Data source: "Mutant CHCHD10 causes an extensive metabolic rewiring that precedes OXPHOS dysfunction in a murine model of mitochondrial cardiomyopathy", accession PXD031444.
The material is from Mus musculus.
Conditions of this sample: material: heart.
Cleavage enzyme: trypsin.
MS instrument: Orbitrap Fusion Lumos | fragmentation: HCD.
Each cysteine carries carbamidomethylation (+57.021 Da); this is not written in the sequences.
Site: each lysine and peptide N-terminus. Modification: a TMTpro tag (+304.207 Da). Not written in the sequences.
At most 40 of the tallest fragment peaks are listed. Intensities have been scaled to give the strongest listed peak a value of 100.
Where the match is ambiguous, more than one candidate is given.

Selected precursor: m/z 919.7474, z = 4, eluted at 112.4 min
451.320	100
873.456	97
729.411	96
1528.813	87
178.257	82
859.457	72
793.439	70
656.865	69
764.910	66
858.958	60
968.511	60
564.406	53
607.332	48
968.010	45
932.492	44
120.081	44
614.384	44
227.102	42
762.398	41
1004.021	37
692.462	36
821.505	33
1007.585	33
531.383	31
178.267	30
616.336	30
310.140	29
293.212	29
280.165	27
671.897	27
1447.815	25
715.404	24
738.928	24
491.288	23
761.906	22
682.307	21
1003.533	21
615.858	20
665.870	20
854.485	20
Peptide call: LLPDHTYSVVSGGDPLCIPELTWEQLK (90%)
Precursor mass error: +2.4 ppm
Backbone bonds with an ion: 12 of 26
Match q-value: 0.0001
Protein match: Presequence protease, mitochondrial (Pitrm1, Q8K411)
Taxon: Mus musculus
Measured neutral mass: 3674.960 Da
Fragment ions:
- y1, 451.320
- b6++, 491.288
- b2, 531.383
- y2, 564.406
- b8-H2O++, 607.332
- b8++, 616.336
- b9-H2O++, 656.865
- b9++, 665.870
- y3, 692.462
- b10++, 715.404
- y4, 821.505
- b14++, 873.456
- y5, 1007.585
- y9, 1447.815